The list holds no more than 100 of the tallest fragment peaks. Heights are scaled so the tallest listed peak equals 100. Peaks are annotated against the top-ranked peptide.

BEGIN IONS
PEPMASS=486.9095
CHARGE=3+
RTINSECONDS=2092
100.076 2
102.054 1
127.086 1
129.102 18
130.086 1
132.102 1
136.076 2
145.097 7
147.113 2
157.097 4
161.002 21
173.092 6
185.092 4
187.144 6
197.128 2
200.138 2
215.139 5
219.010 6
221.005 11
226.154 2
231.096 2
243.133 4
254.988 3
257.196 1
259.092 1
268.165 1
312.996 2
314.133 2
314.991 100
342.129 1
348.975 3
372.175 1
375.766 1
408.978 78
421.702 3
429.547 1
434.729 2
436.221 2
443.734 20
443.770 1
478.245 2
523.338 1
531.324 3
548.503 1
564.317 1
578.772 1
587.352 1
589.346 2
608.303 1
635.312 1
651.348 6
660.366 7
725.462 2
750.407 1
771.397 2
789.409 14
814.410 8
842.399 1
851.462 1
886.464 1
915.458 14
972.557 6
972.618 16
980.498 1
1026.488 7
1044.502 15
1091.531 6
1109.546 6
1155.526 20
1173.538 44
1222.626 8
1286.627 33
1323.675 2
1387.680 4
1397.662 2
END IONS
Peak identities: imm E (102.054); y1-H2O (129.102); y1-NH3 (130.086); imm Y (136.076); a2 (145.097); y1 (147.113); b2 (173.092); y2-H2O (200.138); b3-H2O (268.165); internal IEE (372.175); y11^3 (429.547); y4 (436.221); y5 (564.317); y6-CH4SO (587.352); y6 (651.348); y7 (814.410); y8-CH4SO (851.462); y8 (915.458); y9-CH4SO (980.498); y9-H2O (1026.488); y9 (1044.502); y10-CH4SO (1109.546); y10-H2O (1155.526); y10 (1173.538); y11-CH4SO (1222.626); y11 (1286.627); y12-CH4SO (1323.675); y12 (1387.680)
Possible peptides:
#1 ATIEETYSKAM(+15.99)AK 99%
Calculated monoisotopic mass: 1457.7072 Da; Precursor mass error: -0.4 ppm; Share of listed intensity explained: 37%; Species: Homo sapiens; Measured neutral mass: 1457.707 Da; Residues whose order the peaks leave open: A10-A12
Likely also present: SPEETRAAL [z=2] - y1 (132.102); b2 (185.092); b3 (314.133); y5 (531.324); y6 (660.366); y7 (789.409); b8 (842.399); y8 (886.464)

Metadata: The sample was taken from Homo sapiens. A protease was not used on the sample before the peptides were measured. What were the spectra measured on? Orbitrap Fusion Lumos.